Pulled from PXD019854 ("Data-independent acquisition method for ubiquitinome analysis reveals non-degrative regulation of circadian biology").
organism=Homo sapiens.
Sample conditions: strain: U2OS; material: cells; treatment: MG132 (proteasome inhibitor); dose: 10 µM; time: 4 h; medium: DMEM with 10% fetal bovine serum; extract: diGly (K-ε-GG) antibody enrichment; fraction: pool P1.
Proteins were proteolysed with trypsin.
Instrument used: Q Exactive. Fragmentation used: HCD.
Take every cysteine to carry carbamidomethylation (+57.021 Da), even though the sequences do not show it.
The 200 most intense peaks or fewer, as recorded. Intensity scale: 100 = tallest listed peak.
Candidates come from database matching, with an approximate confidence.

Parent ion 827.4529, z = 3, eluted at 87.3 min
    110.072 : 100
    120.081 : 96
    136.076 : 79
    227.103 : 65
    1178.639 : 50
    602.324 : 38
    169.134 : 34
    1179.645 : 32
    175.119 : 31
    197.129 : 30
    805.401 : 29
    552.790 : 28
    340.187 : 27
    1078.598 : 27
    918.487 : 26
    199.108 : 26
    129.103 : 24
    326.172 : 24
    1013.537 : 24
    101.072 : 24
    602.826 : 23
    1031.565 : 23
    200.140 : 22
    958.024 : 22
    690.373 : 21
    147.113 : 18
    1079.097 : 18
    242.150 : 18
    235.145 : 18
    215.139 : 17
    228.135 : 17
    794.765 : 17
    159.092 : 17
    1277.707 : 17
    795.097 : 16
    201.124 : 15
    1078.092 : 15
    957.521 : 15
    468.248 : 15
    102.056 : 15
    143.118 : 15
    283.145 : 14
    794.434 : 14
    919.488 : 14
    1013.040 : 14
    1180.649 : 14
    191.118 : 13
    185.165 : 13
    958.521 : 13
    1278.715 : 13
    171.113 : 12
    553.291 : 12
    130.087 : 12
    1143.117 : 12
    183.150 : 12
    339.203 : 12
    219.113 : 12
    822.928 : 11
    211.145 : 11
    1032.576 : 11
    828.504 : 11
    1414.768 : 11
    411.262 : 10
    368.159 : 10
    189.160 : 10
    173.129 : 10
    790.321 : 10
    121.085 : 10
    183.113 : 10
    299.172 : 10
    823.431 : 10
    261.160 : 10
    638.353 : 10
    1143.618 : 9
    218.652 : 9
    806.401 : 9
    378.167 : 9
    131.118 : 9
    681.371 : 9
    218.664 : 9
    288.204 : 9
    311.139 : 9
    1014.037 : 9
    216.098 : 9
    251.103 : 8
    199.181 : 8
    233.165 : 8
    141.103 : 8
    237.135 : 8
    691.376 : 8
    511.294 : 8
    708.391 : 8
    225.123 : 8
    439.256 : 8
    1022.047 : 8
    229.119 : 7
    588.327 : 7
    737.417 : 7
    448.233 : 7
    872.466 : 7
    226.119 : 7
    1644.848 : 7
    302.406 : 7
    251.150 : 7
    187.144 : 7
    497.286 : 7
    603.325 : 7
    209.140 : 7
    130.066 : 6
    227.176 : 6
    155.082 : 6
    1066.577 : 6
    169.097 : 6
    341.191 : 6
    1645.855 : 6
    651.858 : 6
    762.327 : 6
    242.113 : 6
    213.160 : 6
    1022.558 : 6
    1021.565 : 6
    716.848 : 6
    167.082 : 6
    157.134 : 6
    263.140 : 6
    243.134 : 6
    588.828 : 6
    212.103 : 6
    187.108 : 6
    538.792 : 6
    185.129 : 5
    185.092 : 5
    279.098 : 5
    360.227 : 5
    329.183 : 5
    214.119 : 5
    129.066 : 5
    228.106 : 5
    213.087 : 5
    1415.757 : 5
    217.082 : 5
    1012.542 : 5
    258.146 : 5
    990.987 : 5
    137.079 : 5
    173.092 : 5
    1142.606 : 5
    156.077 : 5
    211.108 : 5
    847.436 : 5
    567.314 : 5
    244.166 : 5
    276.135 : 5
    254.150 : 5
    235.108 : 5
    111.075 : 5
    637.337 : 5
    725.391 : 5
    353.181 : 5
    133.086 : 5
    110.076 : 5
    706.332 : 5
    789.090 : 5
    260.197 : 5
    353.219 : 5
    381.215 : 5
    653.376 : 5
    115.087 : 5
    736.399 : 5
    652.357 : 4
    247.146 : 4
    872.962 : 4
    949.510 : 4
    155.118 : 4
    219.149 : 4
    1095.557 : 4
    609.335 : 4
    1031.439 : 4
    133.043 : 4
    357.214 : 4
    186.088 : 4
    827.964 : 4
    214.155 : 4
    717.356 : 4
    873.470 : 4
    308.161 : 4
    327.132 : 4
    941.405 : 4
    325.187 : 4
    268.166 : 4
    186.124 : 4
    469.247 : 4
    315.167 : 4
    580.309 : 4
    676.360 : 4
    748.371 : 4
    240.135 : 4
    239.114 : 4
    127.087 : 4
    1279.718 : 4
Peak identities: 175.119 = y1 | 288.204 = y2 | 448.233 = y3 | 690.373 = y4 | 805.401 = y5 | 918.487 = y6 | 1031.565 = y7 | 1178.639 = y8 | 1277.707 = y9 | 1414.768 = y10 | 1644.848 = y12 | 822.928 = y12^2 | 872.466 = y13^2 | 957.521 = y15^2 | 1078.092 = y17^2 | 1142.606 = y18^2 | 197.129 = b2 | 326.172 = b3 | 439.256 = b4 | 567.314 = b5 | 737.417 = b7 | 1066.577 = b10 | 602.324 = b11^2 | 651.858 = b12^2 | 725.391 = b13^2 | 1012.542 = y16-H2O^2 | 1013.040 = y16-NH3^2 | 308.161 = b3-H2O | 169.134 = a2 | 411.262 = a4 | 143.118 = int. GL-CO | 171.113 = int. GL | 173.129 = int. VT-CO | 183.113 = int. VT-H2O | 185.165 = int. LV-CO | 186.088 = int. QG | 199.108 = int. PE-CO | 199.181 = int. LL-CO | 201.124 = int. VT | 209.140 = int. HV-CO | 213.160 = int. LV | 214.155 = int. LQ-CO | 215.139 = int. EL-CO | 219.149 = int. VF-CO | 225.123 = int. EL-H2O | 227.103 = int. PE | 227.176 = int. LL | 229.119 = int. LD | 233.165 = int. FL-CO | 237.135 = int. HV | 242.150 = int. LQ | 243.134 = int. EL | 247.146 = int. VF | 261.160 = int. FL | 299.172 = int. LQG | 340.187 = int. PEL | 360.227 = int. VFL | 368.159 = int. TEH | 468.248 = int. PELQ | 497.286 = int. HVFL | 638.353 = int. PELQGL | 101.072 = Q immonium | 102.056 = E immonium | 110.072 = H immonium | 120.081 = F immonium | 133.043 = C(cam) immonium | 111.075 = H immonium M+1 | 121.085 = F immonium M+1 | 228.106 = int. PE M+1 | 341.191 = int. PEL M+1 | 469.247 = int. PELQ M+1 | 602.826 = b11^2 M+1 | 603.325 = b11^2 M+2 | 652.357 = b12^2 M+1 | 691.376 = y4 M+1 | 806.401 = y5 M+1 | 823.431 = y12^2 M+1 | 872.962 = y13^2 M+1 | 873.470 = y13^2 M+2 | 919.488 = y6 M+1 | 958.024 = y15^2 M+1 | 958.521 = y15^2 M+2 | 1013.537 = y16-NH3^2 M+1 | 1014.037 = y16-NH3^2 M+2 | 1032.576 = y7 M+1 | 1078.598 = y17^2 M+1 | 1079.097 = y17^2 M+2 | 1143.117 = y18^2 M+1 | 1143.618 = y18^2 M+2 | 1179.645 = y8 M+1 | 1180.649 = y8 M+2 | 1278.715 = y9 M+1 | 1279.718 = y9 M+2 | 1645.855 = y12 M+1
Suggested sequence: VPELQGLVTEHVFLLDK[GG]CLR
Certainty: near certain
PTMs: a diglycine remnant of ubiquitin on K17
Calculated mass: 2479.3257 Da
Share of listed intensity explained: 62%
Backbone bonds with an ion: 16 of 19
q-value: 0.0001
Protein match: E3 ubiquitin-protein ligase RNF213 (RNF213, Q63HN8)
Protein positions: 3941-3960
Taxon: Homo sapiens
Neutral mass: 2479.337 Da
Stretches of unproven order: V1-P2, G6-L7, T9-E10